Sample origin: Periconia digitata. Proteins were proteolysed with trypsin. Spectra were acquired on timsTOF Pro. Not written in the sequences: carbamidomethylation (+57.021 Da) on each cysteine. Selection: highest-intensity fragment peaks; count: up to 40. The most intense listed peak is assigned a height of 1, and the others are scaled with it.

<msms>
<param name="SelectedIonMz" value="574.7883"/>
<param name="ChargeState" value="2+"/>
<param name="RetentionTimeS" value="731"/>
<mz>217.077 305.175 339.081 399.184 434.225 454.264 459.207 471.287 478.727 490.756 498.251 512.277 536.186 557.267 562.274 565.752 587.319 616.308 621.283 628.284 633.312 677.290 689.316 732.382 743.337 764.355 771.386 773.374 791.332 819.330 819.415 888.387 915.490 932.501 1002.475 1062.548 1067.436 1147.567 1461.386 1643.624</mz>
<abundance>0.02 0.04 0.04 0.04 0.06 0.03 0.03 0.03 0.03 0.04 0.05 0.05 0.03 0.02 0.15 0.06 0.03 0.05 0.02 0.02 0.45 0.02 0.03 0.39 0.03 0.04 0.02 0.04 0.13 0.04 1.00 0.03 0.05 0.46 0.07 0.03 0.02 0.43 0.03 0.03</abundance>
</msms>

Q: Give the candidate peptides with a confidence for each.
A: SELSVAQESAK
ID confidence: confident, 99%

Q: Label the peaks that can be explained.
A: y(3) = 305.175, y(4) = 434.225, y(5) = 562.274, y(6) = 633.312, y(7) = 732.382, y(8) = 819.415, y(9) = 932.501, b(2) = 217.077, b(10) = 1002.475, y(9)-NH3 = 915.490, b(4)-H2O = 399.184, b(5)-H2O = 498.251

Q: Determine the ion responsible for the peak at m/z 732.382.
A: Ion: y(7). m/z: 732.382. Corresponds to the last 7 residues (VAQESAK), charge 1+.